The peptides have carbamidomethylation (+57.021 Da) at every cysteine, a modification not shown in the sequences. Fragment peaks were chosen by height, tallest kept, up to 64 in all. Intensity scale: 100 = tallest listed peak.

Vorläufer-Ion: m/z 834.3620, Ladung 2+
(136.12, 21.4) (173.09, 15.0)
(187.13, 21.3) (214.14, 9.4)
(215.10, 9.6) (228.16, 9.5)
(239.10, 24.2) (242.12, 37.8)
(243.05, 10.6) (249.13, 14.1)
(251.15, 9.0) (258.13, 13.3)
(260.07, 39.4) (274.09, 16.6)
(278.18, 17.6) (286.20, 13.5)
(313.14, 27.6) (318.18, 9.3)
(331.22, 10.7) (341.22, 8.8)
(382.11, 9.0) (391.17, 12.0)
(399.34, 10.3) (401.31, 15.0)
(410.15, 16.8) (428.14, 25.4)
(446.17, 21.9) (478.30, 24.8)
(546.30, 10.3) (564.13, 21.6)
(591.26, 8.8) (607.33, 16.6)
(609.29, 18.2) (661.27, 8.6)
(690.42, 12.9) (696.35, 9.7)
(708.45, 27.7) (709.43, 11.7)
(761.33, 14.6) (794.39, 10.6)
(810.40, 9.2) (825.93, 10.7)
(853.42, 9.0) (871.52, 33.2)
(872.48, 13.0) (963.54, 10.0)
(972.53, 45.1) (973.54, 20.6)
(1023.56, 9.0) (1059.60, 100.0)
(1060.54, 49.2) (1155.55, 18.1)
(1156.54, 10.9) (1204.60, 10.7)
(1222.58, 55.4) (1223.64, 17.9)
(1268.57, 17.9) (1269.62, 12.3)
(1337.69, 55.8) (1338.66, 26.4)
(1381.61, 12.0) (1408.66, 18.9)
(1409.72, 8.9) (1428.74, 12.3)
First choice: DGSADYSTYTESLMK [99%]
Mods: none
Precursor mass error: +3.7 ppm
Intensity explained: 67%
Protein's organism: Nitrosopumilus maritimus
Precursor neutral mass: 1666.709 Da
Residues the ladder does not order: D1-G2, M14-K15
Peak labels: 278.18 is y2 | 391.17 is y3 | 478.30 is y4 | 607.33 is y5 | 708.45 is y6 | 871.52 is y7 | 972.53 is y8 | 1059.60 is y9 | 1222.58 is y10 | 1337.69 is y11 | 1408.66 is y12 | 173.09 is b2 | 260.07 is b3 | 331.22 is b4 | 446.17 is b5 | 609.29 is b6 | 696.35 is b7 | 690.42 is y6-H2O | 853.42 is y7-H2O | 1204.60 is y10-H2O | 242.12 is b3-H2O | 313.14 is b4-H2O | 428.14 is b5-H2O | 591.26 is b6-H2O | 136.12 is immonium Y | 709.43 is y6 M+1 | 872.48 is y7 M+1 | 973.54 is y8 M+1 | 1060.54 is y9 M+1 | 1223.64 is y10 M+1 | 1338.66 is y11 M+1 | 1409.72 is y12 M+1

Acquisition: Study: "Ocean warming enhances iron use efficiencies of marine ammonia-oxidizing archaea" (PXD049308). The sample was obtained from Nitrosopumilus maritimus SCM1. Sample conditions: strain: SCM1; material: whole cells; medium: trace metal clean medium with 1 mM ammonia. Protein cleavage by trypsin. MS instrument: Orbitrap Fusion. Low-resolution MS/MS; allow 0.5 m/z on fragment masses.